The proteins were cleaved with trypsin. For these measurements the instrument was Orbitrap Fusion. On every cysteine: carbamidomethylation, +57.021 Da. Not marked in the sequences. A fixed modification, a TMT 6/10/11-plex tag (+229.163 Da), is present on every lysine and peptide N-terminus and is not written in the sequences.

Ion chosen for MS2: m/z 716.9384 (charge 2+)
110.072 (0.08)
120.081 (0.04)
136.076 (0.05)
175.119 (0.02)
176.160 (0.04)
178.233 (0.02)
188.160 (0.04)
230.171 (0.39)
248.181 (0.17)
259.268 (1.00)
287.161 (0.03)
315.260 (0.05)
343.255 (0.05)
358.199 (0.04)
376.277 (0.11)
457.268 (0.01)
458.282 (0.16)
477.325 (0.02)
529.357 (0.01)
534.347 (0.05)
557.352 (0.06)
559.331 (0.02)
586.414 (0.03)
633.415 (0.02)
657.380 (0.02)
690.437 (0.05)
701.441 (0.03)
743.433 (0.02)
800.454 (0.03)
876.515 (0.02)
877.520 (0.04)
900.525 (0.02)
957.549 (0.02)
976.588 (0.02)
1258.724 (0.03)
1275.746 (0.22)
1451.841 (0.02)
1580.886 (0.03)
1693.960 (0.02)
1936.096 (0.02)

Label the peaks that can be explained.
{"y1 +K": 376.28, "y2 +T": 477.33, "y3 +G": 534.35, "y4 +V": 633.42, "y5 +G": 690.44, "y6 +W": 876.52, "b1 +I": 343.26, "b2 +D": 458.28, "b3 +V": 557.35, "b4 +W": 743.43, "b5 +G": 800.45, "a1": 315.26, "a3": 529.36, "tag ion": 230.17}

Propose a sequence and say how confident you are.
1. IDVWGVGTK [fairly confident, 90%]